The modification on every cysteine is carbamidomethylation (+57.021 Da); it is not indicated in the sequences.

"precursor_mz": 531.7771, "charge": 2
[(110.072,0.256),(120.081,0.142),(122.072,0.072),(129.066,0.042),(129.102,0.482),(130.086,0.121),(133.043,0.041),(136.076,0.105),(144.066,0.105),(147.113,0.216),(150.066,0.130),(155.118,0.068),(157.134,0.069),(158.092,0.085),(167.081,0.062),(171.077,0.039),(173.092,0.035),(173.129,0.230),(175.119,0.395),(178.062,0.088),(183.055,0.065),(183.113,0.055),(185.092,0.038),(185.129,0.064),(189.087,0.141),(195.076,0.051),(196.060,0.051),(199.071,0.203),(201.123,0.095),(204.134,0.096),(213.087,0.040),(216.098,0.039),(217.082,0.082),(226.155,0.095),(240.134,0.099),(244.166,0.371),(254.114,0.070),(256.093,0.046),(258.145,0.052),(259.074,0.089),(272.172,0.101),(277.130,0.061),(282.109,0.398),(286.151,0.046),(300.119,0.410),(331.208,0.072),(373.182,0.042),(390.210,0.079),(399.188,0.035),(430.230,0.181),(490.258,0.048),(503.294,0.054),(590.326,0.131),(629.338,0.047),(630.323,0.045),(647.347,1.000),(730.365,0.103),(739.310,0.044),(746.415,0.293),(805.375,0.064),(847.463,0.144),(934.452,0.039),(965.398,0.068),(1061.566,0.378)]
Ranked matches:
* KEEGDLFPK (prob. 65%)
Annotation: 129.102 y(1)-H2O, 244.166 y(2), 147.113 y(1), 120.081 imm F, 130.086 y(1)-NH3, 240.134 b(2)-H2O, 226.155 y(2)-H2O, 258.145 b(2), 934.452 y(8)

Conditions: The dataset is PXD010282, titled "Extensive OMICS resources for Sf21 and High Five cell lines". The study's record names Spodoptera frugiperda and Trichoplusia ni. Digest: trypsin. Multiply charged fragments may be listed at their singly charged m/z, since the data were charge-deconvoluted.